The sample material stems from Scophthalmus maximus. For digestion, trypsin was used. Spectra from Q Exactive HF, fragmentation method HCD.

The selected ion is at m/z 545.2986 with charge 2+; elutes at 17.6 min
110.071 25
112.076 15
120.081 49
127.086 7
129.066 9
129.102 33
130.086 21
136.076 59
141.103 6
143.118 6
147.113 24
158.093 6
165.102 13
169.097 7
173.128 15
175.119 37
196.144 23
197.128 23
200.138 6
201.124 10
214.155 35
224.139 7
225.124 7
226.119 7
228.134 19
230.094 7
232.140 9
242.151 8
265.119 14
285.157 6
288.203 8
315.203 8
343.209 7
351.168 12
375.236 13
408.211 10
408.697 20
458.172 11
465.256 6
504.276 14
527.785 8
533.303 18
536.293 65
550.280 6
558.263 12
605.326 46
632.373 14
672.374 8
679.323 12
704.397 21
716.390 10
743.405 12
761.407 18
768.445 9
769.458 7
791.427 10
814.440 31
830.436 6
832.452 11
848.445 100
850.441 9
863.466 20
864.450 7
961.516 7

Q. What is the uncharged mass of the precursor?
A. 1088.583 Da, obtained as 2 × (m/z − 1.00728).

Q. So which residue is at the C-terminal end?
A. Arginine, written R.

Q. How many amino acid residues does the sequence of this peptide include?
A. The peptide has 10 residues.

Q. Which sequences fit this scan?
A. QIGSVTESIR, probability 0.99

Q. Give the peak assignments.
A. 175.12 -> y1, 288.20 -> y2, 375.24 -> y3, 504.28 -> y4, 605.33 -> y5, 704.40 -> y6, 791.43 -> y7, 848.45 -> y8, 242.15 -> b2, 158.09 -> y1-NH3, 830.44 -> y8-H2O, 224.14 -> b2-H2O, 225.12 -> b2-NH3, 214.16 -> a2, 536.29 -> precursor-H2O 2+

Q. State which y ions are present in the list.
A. y1, y2, y3, y4, y5, y6, y7 and y8.